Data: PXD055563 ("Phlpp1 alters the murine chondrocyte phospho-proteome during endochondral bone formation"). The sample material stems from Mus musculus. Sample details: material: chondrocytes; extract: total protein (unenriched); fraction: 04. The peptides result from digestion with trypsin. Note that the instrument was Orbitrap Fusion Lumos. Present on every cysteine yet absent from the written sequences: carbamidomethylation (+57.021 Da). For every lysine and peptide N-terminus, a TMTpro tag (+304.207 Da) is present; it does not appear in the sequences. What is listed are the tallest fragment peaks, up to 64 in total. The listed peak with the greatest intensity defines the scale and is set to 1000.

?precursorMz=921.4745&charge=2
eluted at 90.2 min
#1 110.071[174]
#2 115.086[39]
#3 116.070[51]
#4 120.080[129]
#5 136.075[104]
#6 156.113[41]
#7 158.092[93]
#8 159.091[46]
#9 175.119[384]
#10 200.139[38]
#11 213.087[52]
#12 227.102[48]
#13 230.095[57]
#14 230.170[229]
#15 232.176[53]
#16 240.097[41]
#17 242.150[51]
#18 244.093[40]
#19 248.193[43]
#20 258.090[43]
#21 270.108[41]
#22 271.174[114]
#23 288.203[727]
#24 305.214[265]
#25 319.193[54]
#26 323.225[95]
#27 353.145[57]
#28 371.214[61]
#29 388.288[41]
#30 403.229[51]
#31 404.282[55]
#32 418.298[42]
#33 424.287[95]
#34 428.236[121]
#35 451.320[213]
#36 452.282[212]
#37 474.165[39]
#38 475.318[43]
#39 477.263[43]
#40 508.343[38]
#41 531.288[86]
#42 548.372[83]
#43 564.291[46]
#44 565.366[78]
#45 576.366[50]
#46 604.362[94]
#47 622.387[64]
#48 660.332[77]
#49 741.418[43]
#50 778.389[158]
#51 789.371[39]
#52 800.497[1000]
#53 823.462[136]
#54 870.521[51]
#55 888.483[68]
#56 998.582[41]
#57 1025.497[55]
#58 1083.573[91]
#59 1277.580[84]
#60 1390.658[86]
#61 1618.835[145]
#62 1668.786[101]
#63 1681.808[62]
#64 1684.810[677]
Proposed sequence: FLGSNVMEEQDLR
Match probability: 99%
Alternatives: none found
Mods: only the fixed ones
Elemental formula: C73[13C]7H129N19[15N]2O26S
Calculated monoisotopic mass: 1840.9314 Da
Intensity explained: 36%
Measured neutral mass: 1840.934 Da
Annotated peaks:
#1 110.071[174] <unknown>
#2 115.086[39] <unknown>
#3 116.070[51] <unknown>
#4 120.080[129] <imm F>
#5 136.075[104] <unknown>
#6 156.113[41] <unknown>
#7 158.092[93] <y1-NH3+>
#8 159.091[46] <unknown>
#9 175.119[384] <y1+>
#10 200.139[38] <unknown>
#11 213.087[52] <unknown>
#12 227.102[48] <unknown>
#13 230.095[57] <unknown>
#14 230.170[229] <unknown>
#15 232.176[53] <unknown>
#16 240.097[41] <unknown>
#17 242.150[51] <unknown>
#18 244.093[40] <unknown>
#19 248.193[43] <unknown>
#20 258.090[43] <unknown>
#21 270.108[41] <unknown>
#22 271.174[114] <y2-NH3+>
#23 288.203[727] <y2+>
#24 305.214[265] <whole tag>
#25 319.193[54] <unknown>
#26 323.225[95] <unknown>
#27 353.145[57] <unknown>
#28 371.214[61] <unknown>
#29 388.288[41] <unknown>
#30 403.229[51] <y3+>
#31 404.282[55] <unknown>
#32 418.298[42] <unknown>
#33 424.287[95] <a1+>
#34 428.236[121] <unknown>
#35 451.320[213] <unknown>
#36 452.282[212] <b1+>
#37 474.165[39] <unknown>
#38 475.318[43] <unknown>
#39 477.263[43] <unknown>
#40 508.343[38] <unknown>
#41 531.288[86] <y4+>
#42 548.372[83] <unknown>
#43 564.291[46] <unknown>
#44 565.366[78] <b2+>
#45 576.366[50] <unknown>
#46 604.362[94] <unknown>
#47 622.387[64] <b3+>
#48 660.332[77] <y5+>
#49 741.418[43] <unknown>
#50 778.389[158] <unknown>
#51 789.371[39] <y6+>
#52 800.497[1000] <unknown>
#53 823.462[136] <b5+>
#54 870.521[51] <unknown>
#55 888.483[68] <unknown>
#56 998.582[41] <unknown>
#57 1025.497[55] <unknown>
#58 1083.573[91] <unknown>
#59 1277.580[84] <y11+>
#60 1390.658[86] <y12+>
#61 1618.835[145] <unknown>
#62 1668.786[101] <unknown>
#63 1681.808[62] <unknown>
#64 1684.810[677] <unknown>